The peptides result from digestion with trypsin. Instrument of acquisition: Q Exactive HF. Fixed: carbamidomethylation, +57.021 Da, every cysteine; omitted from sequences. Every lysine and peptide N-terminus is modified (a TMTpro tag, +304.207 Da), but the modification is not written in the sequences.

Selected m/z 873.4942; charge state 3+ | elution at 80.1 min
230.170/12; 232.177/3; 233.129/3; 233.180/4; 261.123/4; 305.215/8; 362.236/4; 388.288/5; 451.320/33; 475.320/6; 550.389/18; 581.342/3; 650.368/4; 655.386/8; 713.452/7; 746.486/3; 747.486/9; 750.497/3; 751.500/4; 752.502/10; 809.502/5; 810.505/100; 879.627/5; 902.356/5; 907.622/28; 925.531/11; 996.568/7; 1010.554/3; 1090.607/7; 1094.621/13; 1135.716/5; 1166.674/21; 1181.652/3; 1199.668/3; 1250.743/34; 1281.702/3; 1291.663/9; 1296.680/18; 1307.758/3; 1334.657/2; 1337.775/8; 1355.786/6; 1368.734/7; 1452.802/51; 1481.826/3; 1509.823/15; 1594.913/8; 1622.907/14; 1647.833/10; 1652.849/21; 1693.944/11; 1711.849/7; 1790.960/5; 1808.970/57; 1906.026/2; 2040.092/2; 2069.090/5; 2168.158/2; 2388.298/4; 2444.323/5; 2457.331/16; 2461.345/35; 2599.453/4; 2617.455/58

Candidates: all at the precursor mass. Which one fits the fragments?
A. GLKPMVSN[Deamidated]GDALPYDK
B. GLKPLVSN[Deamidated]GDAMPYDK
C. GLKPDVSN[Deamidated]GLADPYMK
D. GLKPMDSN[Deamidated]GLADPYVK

GLKPMDSN[Deamidated]GLADPYVK, listed as D. Matches (b and y ions) = 7 for A, 6 for B, 6 for C and 24 for D.

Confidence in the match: very high, 99%
Explained peaks: 451.320 is y1; 550.389 is y2; 713.452 is y3; 810.505 is y4; 925.531 is y5; 996.568 is y6; 1166.674 is y8; 1281.702 is y9; 1368.734 is y10; 1711.849 is y13; 362.236 is b1; 475.320 is b2; 907.622 is b3; 1135.716 is b5; 1250.743 is b6; 1337.775 is b7; 1452.802 is b8; 1509.823 is b9; 1622.907 is b10; 1693.944 is b11; 1808.970 is b12; 1906.026 is b13; 2069.090 is b14; 2168.158 is b15; 1790.960 is b12-H2O; 879.627 is a3; 1481.826 is a9; 1594.913 is a10; 233.129 is internal PY-CO; 261.123 is internal PY; 305.215 is whole tag